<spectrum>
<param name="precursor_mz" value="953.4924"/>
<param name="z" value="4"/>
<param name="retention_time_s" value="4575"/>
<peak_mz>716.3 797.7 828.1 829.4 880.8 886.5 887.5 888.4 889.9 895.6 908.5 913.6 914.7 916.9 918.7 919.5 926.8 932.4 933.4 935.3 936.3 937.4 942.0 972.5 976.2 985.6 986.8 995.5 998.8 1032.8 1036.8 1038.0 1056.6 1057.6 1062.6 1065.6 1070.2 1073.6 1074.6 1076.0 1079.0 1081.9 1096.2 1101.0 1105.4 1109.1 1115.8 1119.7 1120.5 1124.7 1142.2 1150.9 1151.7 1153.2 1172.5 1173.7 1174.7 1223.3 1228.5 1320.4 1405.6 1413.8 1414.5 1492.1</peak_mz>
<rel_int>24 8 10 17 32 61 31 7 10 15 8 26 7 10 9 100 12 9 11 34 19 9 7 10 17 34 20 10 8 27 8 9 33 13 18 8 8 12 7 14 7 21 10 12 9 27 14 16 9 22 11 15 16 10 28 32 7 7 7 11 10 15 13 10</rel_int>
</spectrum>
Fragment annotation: 716.3: y6, 829.4: y7 +I, 886.5: y8 +G, 985.6: y9 +V, 1056.6: y10 +A, 1320.4: y24++, 880.8: y24+++, 1096.2: y30+++, 1073.6: b11, 1172.5: b12 +V, 1228.5: b23++, 1413.8: b27++, 1492.1: b29++ +VG, 887.5: y8 13C, 986.8: y9 13C, 1057.6: y10 13C, 1074.6: b11 13C
Suggested sequence: GIANVATGFLEVPQTIGQEWKESNNAAVGIFAGFFK
Conf.: 90%
Other possibilities: none
Modified residues: none
Error: -0.3 ppm
Share of listed intensity explained: 34%
Bonds covered: 9 of 35
Measured neutral mass: 3809.940 Da

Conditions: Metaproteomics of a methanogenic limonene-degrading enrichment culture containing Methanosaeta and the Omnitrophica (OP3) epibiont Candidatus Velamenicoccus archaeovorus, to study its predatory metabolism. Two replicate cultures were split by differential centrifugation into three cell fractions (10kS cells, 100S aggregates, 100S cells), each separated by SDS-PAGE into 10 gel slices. The sample: run type: fraction series; organism: Methanosaeta and Candidatus Velamenicoccus archaeovorus (enrichment culture); material: cells; medium: methanogenic medium with limonene as carbon source; fraction: gel slice 01. Digest: trypsin. Data were collected with CID fragmentation on LTQ Orbitrap Velos. Low-resolution MS/MS; allow 0.5 m/z on fragment masses.